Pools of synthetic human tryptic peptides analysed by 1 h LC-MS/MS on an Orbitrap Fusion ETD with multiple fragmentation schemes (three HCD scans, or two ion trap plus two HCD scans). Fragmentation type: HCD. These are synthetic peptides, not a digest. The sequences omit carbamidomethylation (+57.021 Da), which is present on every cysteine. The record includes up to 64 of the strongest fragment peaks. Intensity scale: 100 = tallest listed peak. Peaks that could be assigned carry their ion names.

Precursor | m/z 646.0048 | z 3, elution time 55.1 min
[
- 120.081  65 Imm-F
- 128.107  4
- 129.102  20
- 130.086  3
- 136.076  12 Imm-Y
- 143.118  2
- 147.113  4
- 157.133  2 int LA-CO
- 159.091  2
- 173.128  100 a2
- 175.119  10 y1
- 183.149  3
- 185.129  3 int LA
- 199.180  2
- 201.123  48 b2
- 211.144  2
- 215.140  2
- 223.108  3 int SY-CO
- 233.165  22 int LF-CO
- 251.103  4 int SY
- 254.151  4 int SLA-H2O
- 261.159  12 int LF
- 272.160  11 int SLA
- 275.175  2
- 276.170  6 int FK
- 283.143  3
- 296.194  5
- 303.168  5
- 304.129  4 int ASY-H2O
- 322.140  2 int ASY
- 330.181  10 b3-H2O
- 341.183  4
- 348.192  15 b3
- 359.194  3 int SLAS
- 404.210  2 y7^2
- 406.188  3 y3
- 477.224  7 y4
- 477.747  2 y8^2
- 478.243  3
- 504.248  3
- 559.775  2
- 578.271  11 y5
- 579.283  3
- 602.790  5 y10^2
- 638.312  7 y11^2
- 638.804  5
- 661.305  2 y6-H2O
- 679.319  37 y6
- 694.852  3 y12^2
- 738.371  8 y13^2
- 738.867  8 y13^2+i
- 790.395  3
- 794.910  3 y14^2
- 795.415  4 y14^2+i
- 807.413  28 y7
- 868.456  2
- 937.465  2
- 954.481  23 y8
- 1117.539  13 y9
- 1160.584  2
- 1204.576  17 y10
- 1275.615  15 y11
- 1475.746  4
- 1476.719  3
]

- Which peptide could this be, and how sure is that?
  SLFLSLASYFKTTACAR - confident, 99%

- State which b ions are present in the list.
  b2 and b3.

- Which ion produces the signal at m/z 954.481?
  The ion y8 accounts for m/z 954.481: the last 8 residues (FKTTACAR), charge 1+.

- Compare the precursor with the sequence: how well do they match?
  We calculate m/z 646.0047, so the error is +0.1 ppm.